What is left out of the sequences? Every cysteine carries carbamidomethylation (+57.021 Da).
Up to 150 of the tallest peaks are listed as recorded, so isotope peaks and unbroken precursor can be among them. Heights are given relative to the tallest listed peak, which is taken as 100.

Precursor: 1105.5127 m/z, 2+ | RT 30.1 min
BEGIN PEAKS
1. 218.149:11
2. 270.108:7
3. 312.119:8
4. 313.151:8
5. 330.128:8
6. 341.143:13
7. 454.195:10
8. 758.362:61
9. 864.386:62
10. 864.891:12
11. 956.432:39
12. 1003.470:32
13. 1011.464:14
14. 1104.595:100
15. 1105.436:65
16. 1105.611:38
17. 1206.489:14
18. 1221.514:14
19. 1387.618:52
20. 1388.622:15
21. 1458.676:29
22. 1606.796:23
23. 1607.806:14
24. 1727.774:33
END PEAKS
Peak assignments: 864.386 -> y19++ | 758.362 -> y8 | 1387.618 -> y15 | 956.432 -> y21++ | 1727.774 -> y19 | 1003.470 -> y11 | 1458.676 -> y16 | 1388.622 -> y15 13C | 1011.464 -> y22-H2O++ | 341.143 -> int(PGDA) | 864.891 -> y19++ 13C | 218.149 -> y2 | 454.195 -> int(PSPGD) | 313.151 -> int(QPS) | 270.108 -> int(PGD)
Call: LGQPSPGDAPSAEGSTPAAADDAK
Assignment confidence: fairly high, 90%
Mods: none; Chemical formula: C91H144N26O38; Monoisotopic mass: 2209.0135 Da; Explained intensity: 59%; Cleavages seen: 7 of 23; Residues whose order the peaks leave open: L1-Q3, P4-S5, P6-D8, P10-E13, G14-T16, P17-D22, A23-K24

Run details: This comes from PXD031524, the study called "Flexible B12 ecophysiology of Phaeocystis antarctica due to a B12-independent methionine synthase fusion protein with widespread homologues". The sample comes from Phaeocystis antarctica. Tryptic digests of culture proteins; trap and C18 reverse-phase nano-LC (140 min gradient) on a Q Exactive Orbitrap, data-dependent top-10 MS2, label-free. The protease used was trypsin. Tandem mass spectra were obtained on Q Exactive.